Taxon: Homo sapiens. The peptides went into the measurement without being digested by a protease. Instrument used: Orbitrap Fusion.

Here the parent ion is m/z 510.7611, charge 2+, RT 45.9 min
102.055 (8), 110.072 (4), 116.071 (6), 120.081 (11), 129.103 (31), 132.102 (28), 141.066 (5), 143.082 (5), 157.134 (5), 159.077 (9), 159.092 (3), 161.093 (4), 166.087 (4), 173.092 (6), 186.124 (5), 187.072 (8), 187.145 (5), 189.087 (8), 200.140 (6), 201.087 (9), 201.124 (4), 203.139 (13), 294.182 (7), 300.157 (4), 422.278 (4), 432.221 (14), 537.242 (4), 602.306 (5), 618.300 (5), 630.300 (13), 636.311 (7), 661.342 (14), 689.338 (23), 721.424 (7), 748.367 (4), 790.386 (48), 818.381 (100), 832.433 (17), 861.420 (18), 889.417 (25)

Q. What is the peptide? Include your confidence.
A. STSRWAEAL (prob. 0.99)

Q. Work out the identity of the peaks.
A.
102.055 → imm E
132.102 → y1+
159.092 → imm W
161.093 → a2+
173.092 → internal AE-CO
189.087 → b2+
201.087 → internal AE
203.139 → y2+
432.221 → b4+
618.300 → b5+
661.342 → a6+
689.338 → b6+
790.386 → a7+
818.381 → b7+
832.433 → y7+
861.420 → a8+
889.417 → b8+

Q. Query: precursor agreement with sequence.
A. m/z calculated: 510.7591. Resulting error: +4.0 ppm.

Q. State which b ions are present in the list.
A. b2, b4, b5, b6, b7 and b8.

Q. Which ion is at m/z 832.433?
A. mz=832.433; ion=y7+; description=the last 7 residues (SRWAEAL), charge 1+

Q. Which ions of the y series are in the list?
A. y1, y2 and y7.